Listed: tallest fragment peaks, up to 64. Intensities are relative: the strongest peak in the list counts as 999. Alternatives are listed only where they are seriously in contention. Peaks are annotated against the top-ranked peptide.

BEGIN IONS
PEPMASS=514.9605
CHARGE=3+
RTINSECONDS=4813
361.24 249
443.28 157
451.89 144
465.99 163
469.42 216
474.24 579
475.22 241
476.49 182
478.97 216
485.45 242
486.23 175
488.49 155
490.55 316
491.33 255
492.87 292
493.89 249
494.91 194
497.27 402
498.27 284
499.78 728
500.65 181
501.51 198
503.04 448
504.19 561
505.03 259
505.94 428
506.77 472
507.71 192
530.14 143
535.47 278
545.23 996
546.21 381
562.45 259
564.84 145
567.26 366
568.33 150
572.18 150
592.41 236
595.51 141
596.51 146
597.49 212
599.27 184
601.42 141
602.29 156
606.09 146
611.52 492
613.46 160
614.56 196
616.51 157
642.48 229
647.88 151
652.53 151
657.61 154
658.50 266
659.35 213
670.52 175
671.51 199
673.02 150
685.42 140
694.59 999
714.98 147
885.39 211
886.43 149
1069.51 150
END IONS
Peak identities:
mz,ion
361.24,y3
474.24,y4
658.50,y6
567.26,b6
670.52,b7
885.39,b9
443.28,b9 2+
499.78,b10 2+
1069.51,b11
535.47,b11 2+
545.23,y5 or y10 2+
475.22,y4 iso1
568.33,b6 iso1
886.43,b9 iso1
Candidate sequences:
1) LGILGLCNTLAIEGR (prob. 99%)
Modifications: none; Elemental formula: C67H119N19O20S; Intensity explained: 28%; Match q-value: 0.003; Species: Mus musculus; Order taken from the database: L1-L6, N8-T9, E13-R15

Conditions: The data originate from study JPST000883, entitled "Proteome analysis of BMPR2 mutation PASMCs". Material from Mus musculus was analysed. Digestion was done with trypsin. Acquired on Orbitrap Fusion ETD. The fragment scans are low resolution (about ±0.5 m/z).